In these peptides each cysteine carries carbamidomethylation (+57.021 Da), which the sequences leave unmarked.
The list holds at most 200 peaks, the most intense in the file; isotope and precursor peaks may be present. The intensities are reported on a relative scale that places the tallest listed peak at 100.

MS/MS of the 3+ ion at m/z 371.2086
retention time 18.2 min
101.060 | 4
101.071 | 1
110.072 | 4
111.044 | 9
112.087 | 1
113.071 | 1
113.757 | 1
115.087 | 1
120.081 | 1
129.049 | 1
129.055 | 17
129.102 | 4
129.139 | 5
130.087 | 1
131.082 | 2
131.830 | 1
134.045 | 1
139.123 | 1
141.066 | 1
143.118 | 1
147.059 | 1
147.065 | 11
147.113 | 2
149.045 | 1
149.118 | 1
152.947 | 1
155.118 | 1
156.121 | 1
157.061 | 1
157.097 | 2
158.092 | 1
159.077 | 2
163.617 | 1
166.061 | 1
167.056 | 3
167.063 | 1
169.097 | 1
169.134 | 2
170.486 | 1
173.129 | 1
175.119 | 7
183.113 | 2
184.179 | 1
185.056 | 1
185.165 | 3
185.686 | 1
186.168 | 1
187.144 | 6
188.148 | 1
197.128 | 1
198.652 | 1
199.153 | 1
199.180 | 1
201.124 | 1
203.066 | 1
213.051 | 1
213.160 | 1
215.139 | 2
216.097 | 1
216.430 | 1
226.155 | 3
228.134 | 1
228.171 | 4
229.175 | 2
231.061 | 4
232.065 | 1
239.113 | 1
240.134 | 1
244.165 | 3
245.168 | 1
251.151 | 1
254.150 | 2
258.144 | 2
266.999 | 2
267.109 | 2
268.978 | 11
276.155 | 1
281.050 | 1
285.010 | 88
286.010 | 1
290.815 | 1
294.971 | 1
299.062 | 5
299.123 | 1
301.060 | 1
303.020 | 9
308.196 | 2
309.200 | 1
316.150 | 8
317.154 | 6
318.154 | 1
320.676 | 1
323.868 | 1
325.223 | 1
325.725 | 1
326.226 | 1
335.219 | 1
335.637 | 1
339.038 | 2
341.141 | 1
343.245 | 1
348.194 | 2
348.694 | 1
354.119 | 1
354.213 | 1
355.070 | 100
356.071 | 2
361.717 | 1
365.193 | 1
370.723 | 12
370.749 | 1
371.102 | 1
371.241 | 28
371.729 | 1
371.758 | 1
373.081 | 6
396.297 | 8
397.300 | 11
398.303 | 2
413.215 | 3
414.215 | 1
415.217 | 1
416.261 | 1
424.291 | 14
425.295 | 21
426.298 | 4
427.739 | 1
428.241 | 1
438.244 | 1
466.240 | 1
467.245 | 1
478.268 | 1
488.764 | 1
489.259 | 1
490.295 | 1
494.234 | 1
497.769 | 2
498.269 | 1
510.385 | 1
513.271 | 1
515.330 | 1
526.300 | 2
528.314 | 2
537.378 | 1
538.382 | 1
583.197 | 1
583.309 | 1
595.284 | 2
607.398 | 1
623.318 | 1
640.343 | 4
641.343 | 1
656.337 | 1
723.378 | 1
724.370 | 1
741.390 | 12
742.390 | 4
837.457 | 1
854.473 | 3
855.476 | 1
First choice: VGTLTNLHEK
Probability correct: 0.90
PTMs: none; Matched intensity: 10%; Bond coverage: 8 of 9; Species: Mycobacterium tuberculosis; Neutral mass: 1110.604 Da; Residues whose order the peaks leave open: V1-G2
Fragment annotation: 110.072 -> H immonium, 129.102 -> a2, 130.087 -> y1-NH3, 147.113 -> y1, 157.097 -> b2, 240.134 -> b3-H2O, 258.144 -> b3, 276.155 -> y2, 320.676 -> y5^2, 413.215 -> y3, 414.215 -> y3+i, 427.739 -> y7^2, 428.241 -> y7^2+i, 478.268 -> y8^2, 497.769 -> y9-H2O^2, 498.269 -> y9-H2O^2+i, 526.300 -> y4, 623.318 -> y5-NH3, 640.343 -> y5, 641.343 -> y5+i, 723.378 -> y6-H2O, 724.370 -> y6-NH3, 741.390 -> y6, 742.390 -> y6+i, 854.473 -> y7, 855.476 -> y7+i

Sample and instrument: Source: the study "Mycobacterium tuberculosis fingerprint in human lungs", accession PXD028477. The study's record names Homo sapiens and Mycobacterium tuberculosis H37Rv. Experimental condition: material: exhaled breath condensate; extract: total protein, trypsin digest. Proteolytic enzyme: trypsin. Which instrument? Q Exactive HF-X.